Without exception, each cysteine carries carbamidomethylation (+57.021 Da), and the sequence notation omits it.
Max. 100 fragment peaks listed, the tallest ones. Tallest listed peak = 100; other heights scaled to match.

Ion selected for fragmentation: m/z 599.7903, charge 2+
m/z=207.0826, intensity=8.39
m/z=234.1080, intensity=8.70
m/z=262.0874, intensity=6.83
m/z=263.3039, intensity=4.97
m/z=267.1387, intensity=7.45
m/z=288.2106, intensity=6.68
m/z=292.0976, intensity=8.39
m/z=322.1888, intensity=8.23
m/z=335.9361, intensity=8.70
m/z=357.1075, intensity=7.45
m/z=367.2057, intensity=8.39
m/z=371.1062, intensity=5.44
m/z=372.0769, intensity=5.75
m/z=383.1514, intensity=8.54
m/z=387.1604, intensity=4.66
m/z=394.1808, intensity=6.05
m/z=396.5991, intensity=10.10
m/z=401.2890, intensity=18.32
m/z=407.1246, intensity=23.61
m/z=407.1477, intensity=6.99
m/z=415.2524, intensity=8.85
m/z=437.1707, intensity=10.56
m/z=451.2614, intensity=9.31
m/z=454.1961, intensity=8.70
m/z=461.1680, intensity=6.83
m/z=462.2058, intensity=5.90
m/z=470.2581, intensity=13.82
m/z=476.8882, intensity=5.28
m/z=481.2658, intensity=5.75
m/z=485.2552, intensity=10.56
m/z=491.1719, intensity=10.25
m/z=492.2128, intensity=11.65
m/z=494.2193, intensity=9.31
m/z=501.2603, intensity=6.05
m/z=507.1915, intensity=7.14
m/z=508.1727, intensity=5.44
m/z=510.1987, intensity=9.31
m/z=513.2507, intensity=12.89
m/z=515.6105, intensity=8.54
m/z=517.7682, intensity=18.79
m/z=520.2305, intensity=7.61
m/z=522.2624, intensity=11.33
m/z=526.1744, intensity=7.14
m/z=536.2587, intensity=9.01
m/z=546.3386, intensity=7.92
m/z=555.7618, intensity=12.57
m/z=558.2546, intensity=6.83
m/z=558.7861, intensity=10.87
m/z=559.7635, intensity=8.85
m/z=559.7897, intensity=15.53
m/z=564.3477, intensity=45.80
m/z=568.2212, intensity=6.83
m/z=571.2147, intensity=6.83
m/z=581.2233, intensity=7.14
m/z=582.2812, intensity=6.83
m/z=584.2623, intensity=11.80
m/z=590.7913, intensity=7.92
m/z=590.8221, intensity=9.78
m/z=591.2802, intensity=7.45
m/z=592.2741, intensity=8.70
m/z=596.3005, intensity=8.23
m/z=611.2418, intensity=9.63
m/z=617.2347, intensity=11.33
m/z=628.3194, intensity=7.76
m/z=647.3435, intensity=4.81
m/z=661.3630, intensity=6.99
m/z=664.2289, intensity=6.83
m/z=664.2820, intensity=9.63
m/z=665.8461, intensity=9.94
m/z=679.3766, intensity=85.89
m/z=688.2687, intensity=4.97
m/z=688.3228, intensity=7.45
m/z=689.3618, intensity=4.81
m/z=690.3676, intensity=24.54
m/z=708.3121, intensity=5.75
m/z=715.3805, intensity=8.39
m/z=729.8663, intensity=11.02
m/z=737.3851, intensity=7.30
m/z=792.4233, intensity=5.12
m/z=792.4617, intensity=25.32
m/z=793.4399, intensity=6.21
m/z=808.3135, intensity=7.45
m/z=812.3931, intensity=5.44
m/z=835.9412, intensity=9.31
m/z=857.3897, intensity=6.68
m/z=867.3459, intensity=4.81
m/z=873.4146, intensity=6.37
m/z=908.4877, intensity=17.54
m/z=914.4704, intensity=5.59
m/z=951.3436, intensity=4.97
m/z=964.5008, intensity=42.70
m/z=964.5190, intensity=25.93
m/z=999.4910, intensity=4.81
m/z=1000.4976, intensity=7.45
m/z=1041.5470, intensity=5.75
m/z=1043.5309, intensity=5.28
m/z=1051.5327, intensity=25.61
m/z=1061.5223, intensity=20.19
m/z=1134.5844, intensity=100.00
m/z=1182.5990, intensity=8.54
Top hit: M[Oxidation]SGDIDYLLR, probability 0.99
Modified residues: oxidation on M1
Calculated mass: 1197.5700 Da
Matched intensity: 30%
Bond coverage: 7 of 9
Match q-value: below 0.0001
From protein: Transcriptional regulator, AsnC family (BruAb1_0880, Q57DN8)
Residues: 98-107
Measured neutral mass: 1197.566 Da
Fragment matches:
ion	m/z
y3	401.29
y4	564.35
y5	679.38
y6	792.46
y8	964.50
y9	1051.53
b3	292.10
b4	407.12
y4-H2O	546.34
y5-H2O	661.36
y9-NH3²⁺	517.77
b6-H2O	617.23
a2	207.08
precursor-H2O²⁺	590.79
precursor-NH3²⁺	591.28

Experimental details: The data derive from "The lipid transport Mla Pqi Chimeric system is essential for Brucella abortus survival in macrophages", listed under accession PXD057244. Source organism: Brucella abortus. Sample details: material: cell lysate; extract: Strep-tag affinity pull-down of MpcA (MagStrep XT beads). Digestion: trypsin. Recorded on timsTOF Pro.